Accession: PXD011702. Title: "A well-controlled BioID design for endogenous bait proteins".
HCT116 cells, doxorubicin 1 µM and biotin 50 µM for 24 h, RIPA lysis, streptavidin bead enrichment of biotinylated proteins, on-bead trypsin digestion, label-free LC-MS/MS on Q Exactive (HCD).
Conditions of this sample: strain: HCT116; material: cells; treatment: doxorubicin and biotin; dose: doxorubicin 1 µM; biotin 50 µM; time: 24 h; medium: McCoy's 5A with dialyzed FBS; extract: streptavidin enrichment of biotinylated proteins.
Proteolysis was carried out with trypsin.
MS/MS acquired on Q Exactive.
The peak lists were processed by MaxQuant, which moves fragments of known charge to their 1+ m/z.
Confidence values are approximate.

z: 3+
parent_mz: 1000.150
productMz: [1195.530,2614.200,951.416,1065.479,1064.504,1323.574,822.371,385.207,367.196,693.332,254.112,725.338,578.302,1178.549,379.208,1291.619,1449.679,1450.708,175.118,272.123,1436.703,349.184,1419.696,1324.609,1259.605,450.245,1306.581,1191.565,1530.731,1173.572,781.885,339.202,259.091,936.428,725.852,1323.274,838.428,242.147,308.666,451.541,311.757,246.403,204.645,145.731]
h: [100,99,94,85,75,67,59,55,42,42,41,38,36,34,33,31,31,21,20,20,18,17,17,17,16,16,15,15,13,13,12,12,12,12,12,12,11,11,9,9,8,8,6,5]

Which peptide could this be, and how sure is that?
SPSIPPPADVTEEELLQMLEEDQAGFR (0.99)

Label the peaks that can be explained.
175.118 [y1] | 242.147 [internal LQ] | 254.112 [b3-H2O] | 259.091 [internal EE] | 272.123 [b3] | 367.196 [b4-H2O] | 379.208 [y3] | 385.207 [b4] | 450.245 [y4] | 578.302 [y5] | 693.332 [y6] | 822.371 [y7] | 951.416 [y8] | 1064.504 [y9] | 1173.572 [b12-H2O] | 1195.530 [y10] | 1306.581 [y11-NH3] | 1323.574 [y11] | 1436.703 [y12] | 1449.679 [b14] | 2614.200 [y23]

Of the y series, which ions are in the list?
y1, y3, y4, y5, y6, y7, y8, y9, y10, y11, y12 and y23.

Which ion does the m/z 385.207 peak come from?
m/z 385.207 is assigned as b4, that is, the first 4 residues (SPSI), charge 1+.

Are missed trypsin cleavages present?
It has none.